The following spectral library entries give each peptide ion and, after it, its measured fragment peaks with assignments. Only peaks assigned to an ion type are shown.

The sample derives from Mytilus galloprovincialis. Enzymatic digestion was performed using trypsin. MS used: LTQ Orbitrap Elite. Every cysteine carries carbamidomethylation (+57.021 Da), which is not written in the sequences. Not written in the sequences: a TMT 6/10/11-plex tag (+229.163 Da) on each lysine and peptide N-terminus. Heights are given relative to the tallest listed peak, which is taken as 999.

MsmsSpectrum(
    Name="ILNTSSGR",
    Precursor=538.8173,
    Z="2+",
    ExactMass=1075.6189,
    mass_to_charge=[230.170, 1076.624, 734.379, 343.254, 315.259, 175.119, 570.380, 456.338, 158.093, 215.114, 621.295, 302.146, 671.430, 406.204, 112.087, 604.269, 232.140, 643.434, 758.460, 319.173, 507.252, 542.385, 389.179, 490.226, 653.417, 329.181, 717.348],
    relInt=[999, 348, 300, 289, 261, 259, 257, 209, 182, 136, 130, 111, 101, 77, 68, 67, 55, 53, 53, 50, 48, 46, 45, 40, 34, 32, 28],
    label=["tag ion", "prec", "y7", "b1", "a1", "y1", "b3", "b2", "y1-NH3", "y2-NH3", "y6", "y3-NH3", "b4", "y4", "imm R-NH3", "y6-NH3", "y2", "a4", "b5", "y3", "y5", "a3", "y4-NH3", "y5-NH3", "b4-H2O", "internal-LNT", "y7-NH3"]
)
Chance of being right: 99%

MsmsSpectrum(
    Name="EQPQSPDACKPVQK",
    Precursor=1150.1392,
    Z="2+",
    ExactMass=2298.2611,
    mass_to_charge=[230.170, 359.213, 487.271, 700.456, 459.276, 331.218, 712.383, 799.414, 504.334, 376.276, 1500.854, 684.384, 771.418, 1288.778, 1057.713, 1011.492, 1082.522, 584.323, 1242.542, 589.328, 313.150, 487.305, 1217.731, 603.398, 644.888],
    relInt=[999, 582, 518, 394, 257, 220, 186, 149, 139, 135, 103, 101, 101, 89, 87, 79, 59, 54, 42, 38, 38, 36, 33, 30, 24],
    label=["tag ion", "b1", "b2", "y4", "a2", "a1", "b4", "b5", "y2", "y1", "y9", "a4", "a5", "y7", "y5", "b7", "b8", "b3", "b9", "internal-ACK", "internal-PQS", "y2-NH3", "y6", "y3", "y7++"]
)
Chance of being right: 99%

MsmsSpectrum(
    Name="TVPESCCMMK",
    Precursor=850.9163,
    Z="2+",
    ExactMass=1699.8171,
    mass_to_charge=[230.170, 331.218, 303.223, 430.286, 1271.545, 376.275, 402.291, 507.316, 638.357, 1045.447, 798.388, 314.135, 656.382, 412.275],
    relInt=[999, 896, 325, 280, 252, 207, 204, 130, 79, 71, 66, 63, 57, 54],
    label=["tag ion", "b1", "a1", "b2", "y8", "y1", "a2", "y2", "y3", "y6", "y4", "internal-PES", "b4", "b2-H2O"]
)
Chance of being right: 99%